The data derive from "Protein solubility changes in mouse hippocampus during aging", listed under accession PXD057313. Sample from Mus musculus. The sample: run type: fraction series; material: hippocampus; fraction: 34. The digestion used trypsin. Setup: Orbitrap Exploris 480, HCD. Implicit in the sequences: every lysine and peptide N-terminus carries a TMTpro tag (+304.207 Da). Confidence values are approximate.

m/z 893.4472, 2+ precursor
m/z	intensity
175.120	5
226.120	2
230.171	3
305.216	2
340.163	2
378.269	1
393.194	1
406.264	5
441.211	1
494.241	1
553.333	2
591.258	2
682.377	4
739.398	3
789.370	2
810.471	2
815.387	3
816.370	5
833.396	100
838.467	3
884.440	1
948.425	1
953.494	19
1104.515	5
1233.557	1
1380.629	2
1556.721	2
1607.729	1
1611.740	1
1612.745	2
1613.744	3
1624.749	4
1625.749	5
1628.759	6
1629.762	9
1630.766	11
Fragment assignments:
175.12,y(1)
393.19,y(3)
494.24,y(4)
833.40,y(7)
948.43,y(8)
1104.52,y(10)
1233.56,y(11)
1380.63,y(12)
406.26,b(1)
553.33,b(2)
682.38,b(3)
739.40,b(4)
838.47,b(5)
953.49,b(6)
591.26,y(5)-17
815.39,y(7)-18
816.37,y(7)-17
378.27,a(1)
810.47,a(5)
884.44,prec-18(2+)
226.12,internal PQ
340.16,internal PQN
441.21,internal PQNT
305.22,cleaved tag
Suggested sequence: TFEGVDPQNTSMR (99%)
Monoisotopic mass: 1784.8688 Da; Share of listed intensity explained: 78%; Bond coverage: 9 of 12; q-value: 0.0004; Protein's organism: Mus musculus; Observed mass: 1784.880 Da; Residues the ladder does not order: P7-N9, S11-M12